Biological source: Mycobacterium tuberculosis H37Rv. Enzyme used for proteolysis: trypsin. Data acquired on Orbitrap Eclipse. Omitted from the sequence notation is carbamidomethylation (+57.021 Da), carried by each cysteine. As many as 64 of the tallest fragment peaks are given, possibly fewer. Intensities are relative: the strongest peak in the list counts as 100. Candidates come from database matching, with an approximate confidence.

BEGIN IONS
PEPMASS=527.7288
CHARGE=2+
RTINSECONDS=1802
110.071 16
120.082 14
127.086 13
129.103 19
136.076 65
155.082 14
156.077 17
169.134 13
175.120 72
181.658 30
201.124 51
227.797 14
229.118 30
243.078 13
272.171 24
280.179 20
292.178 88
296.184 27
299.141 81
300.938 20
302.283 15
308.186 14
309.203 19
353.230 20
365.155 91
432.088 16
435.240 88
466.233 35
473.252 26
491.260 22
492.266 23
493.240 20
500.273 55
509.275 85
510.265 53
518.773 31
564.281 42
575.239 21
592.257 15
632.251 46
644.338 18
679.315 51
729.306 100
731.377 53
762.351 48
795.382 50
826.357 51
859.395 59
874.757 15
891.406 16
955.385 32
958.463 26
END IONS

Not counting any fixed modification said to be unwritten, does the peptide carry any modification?
Yes. On the peptide: oxidation on M3.

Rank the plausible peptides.
#1 VEM[+15.9949]DEPYR [almost certain, 99%]

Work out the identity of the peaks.
136.076: imm Y; 175.120: y1; 201.124: a2; 229.118: b2; 435.240: y3; 564.281: y4; 679.315: y5; 762.351: y6-CH4SO; 826.357: y6; 955.385: y7

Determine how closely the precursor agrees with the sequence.
Against the calculated m/z of 527.7291, the error is -0.6 ppm.

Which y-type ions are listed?
y1, y3, y4, y5, y6 and y7.